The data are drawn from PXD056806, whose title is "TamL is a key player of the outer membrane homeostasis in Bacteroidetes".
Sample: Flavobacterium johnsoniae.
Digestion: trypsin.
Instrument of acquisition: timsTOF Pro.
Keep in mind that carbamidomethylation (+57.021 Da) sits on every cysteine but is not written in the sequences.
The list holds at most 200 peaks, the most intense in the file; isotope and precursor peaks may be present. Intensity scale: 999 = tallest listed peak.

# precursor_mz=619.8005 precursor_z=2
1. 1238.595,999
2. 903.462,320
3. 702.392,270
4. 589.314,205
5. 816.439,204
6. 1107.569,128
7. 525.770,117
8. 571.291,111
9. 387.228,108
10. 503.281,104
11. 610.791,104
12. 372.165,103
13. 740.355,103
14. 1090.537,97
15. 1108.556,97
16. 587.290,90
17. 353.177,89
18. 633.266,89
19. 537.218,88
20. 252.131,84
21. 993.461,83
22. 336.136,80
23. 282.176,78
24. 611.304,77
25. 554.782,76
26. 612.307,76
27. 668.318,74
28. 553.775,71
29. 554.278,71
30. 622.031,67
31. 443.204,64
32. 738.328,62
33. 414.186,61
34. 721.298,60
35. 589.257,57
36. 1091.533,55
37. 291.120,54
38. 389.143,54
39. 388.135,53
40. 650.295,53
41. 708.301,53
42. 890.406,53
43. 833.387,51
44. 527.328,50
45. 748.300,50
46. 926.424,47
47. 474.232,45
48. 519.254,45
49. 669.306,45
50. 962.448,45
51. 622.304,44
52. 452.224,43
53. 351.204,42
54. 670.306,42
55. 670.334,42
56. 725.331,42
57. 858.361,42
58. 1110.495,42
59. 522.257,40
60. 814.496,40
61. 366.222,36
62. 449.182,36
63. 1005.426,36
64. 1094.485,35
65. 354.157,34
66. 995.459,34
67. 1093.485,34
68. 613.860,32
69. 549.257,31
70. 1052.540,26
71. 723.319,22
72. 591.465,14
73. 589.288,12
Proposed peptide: MGFSNLSHFAK 0.99
Formula: C56H83N15O15S
Matched intensity: 55%
Bonds covered: 6 of 10
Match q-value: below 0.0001
Protein match: Transcriptional regulator, AraC family (Fjoh_3739, A5FDG2)
Protein positions: 291-301
Neutral mass: 1237.586 Da
Identified fragments: 1238.595 precursor, 903.462 y8, 702.392 y6, 589.314 y5, 816.439 y7, 1107.569 y10, 525.770 y9++, 571.291 y5-H2O, 610.791 precursor-H2O++, 372.165 int SHF, 1090.537 y10-NH3, 633.266 b6-NH3, 537.218 b5, 336.136 b3, 554.782 y10++ 13C, 554.278 y10++, 443.204 int SHFA, 1091.533 y10-NH3 13C, 650.295 b6, 622.304 a6, 452.224 int NLSH, 354.157 int SHF-H2O